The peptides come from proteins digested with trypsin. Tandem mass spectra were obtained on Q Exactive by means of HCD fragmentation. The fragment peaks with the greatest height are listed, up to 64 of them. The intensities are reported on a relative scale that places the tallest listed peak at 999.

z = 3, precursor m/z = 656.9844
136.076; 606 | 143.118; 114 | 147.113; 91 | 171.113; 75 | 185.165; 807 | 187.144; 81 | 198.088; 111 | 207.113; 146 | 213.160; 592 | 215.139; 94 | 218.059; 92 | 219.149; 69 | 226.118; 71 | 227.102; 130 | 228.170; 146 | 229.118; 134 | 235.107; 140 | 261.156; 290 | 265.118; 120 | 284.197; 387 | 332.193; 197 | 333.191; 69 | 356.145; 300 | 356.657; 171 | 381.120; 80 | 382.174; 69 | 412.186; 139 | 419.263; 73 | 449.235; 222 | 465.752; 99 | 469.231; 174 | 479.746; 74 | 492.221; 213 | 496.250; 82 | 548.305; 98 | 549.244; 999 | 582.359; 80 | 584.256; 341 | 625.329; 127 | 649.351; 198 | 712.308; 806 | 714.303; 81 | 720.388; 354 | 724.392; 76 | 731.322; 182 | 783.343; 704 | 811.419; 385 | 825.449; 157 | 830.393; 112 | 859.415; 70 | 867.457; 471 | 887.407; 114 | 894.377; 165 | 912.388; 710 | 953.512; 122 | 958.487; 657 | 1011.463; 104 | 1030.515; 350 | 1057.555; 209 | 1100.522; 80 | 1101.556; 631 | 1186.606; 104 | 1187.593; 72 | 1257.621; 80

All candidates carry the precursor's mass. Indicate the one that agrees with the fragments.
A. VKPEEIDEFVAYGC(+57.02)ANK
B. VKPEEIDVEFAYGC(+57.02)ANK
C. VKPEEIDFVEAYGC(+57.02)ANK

Candidate C.

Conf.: very high, 99%
Identified fragments:
y5 549.244
y6 712.308
y8 912.388
y7 783.343
b8 958.487
immonium Y 136.076
b7 811.419
int PEEID 584.256
int PEE 356.145
y2 261.156
y4 492.221
b9 1057.555
y3 332.193
int PEEIDF 731.322
int PEEI 469.231
y6^2 356.657
y8-18 894.377
b2 228.170
int AY-28 207.113
int AY 235.107
int ID 229.118
int PE 227.102
y9 1011.463
b10 1186.606
int GC(+57.02) 218.059
y1 147.113
int YGC(+57.02) 381.120
b11 1257.621
b8^2 479.746
Probably co-isolated: VIAYFATVGASSK [z=2] - b2 213.160, b3 284.197, y5 449.235, y6 548.305, y7 649.351, y8 720.388, y9 867.457, y10 1030.515, y11 1101.556